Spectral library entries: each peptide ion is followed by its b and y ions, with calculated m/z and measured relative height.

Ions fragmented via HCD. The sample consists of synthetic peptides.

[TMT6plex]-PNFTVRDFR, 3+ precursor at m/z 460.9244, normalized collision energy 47
175.12	40	y1
322.19	100	y2
327.22	1	b1
437.21	6	y3
441.27	39	b2
472.78	2	b6++
530.29	1	b7++
588.33	8	b3
689.38	3	b4
788.45	1	b5

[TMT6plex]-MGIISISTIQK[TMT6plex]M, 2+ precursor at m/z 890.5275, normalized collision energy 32
361.21	36	b1
418.23	31	b2
507.32	31	y2
531.32	100	b3
635.37	48	y3
644.40	68	b4
731.43	45	b5
748.46	14	y4
816.00	81	b11++
844.52	36	b6
849.51	17	y5
931.55	21	b7
936.54	79	y6
1032.60	11	b8
1049.62	12	y7
1136.65	53	y8
1145.68	12	b9
1249.74	54	y9
1419.84	16	y11

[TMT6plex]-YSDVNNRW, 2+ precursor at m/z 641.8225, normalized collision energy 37
205.10	3	y1
361.20	3	y2
393.23	14	b1
475.24	5	y3
480.27	7	b2
539.78	17	b7++
589.28	5	y4
595.29	100	b3
688.35	59	y5
694.36	26	b4
803.38	6	y6
808.40	27	b5
890.41	22	y7
922.45	19	b6

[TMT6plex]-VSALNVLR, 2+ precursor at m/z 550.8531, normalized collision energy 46
175.12	100	y1
288.20	10	y2
329.24	27	b1
387.27	9	y3
416.27	33	b2
487.31	85	b3
501.31	7	y4
600.39	68	b4
614.40	4	y5
685.44	5	y6
714.43	84	b5
772.47	17	y7
813.50	6	b6

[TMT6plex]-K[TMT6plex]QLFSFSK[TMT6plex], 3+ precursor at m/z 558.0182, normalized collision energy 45
294.22	51	b1++
358.25	100	b2++
376.28	42	y1
414.79	48	b3++
463.31	59	y2
488.32	29	b4++
531.84	23	b5++
587.43	29	b1
605.37	3	b6++
610.38	26	y3
648.89	2	b7++
697.41	44	y4
715.49	22	b2
844.48	24	y5
957.56	10	y6
975.64	7	b4
1062.67	4	b5
1085.62	7	y7

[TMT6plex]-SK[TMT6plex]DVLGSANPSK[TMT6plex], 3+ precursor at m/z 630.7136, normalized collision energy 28
280.68	19	y3++
337.71	4	y4++
376.28	12	y1
395.25	50	b3++
444.78	15	b4++
463.31	8	y2
501.32	27	b5++
529.83	15	b6++
560.36	62	y3
573.35	27	b7++
608.87	42	b8++
665.89	100	b9++
674.40	19	y4
745.44	8	y5
889.49	8	y7
1101.65	4	y9

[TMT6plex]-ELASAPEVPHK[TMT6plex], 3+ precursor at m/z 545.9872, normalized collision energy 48
257.17	65	y2++
305.70	8	y3++
359.21	52	b1
376.28	100	y1
472.30	45	b2
513.33	45	y2
543.33	51	b3
610.39	26	y3
630.37	69	b4
701.40	39	b5
798.46	2	b6
927.50	6	b7